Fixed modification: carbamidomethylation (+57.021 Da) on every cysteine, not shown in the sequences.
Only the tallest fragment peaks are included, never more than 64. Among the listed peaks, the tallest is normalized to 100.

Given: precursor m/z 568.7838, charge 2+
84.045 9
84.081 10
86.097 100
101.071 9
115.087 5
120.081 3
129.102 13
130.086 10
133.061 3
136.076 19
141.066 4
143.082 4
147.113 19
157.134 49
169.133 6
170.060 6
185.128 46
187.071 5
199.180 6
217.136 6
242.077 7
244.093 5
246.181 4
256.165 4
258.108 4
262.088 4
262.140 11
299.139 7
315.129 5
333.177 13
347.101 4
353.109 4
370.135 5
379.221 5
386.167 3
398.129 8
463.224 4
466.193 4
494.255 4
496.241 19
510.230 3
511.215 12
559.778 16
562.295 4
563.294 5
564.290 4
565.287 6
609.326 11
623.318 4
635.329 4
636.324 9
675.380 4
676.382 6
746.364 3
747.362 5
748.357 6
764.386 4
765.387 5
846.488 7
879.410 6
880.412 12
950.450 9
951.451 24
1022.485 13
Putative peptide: QGDNLLYADK
Reliability: very high
Formula: C49H77N13O18
Precursor mass error: +1.8 ppm
Bonds covered: 5 of 9
Organism: Segatella baroniae
Order not fixed by the main ion series: Q1-L5
Labelled peaks:
immonium Q-NH3 84.045
immonium K-NH3 84.081
immonium L/I 86.097
a1+ 101.071
y1-H2O+ 129.102
y1-NH3+ 130.086
immonium Y 136.076
y1+ 147.113
y2+ 262.140
y3+ 333.177
b4-NH3+ 398.129
y4+ 496.241
b5-H2O+ 510.230
b5-NH3+ 511.215
precursor-H2O++ 559.778
y5+ 609.326
b6-H2O+ 623.318

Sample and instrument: The origin of the sample is Segatella baroniae B14. Sample details: strain: B14; material: cells; medium: M2-B. Proteolysis was carried out with trypsin. Instrument: Q Exactive HF, HCD.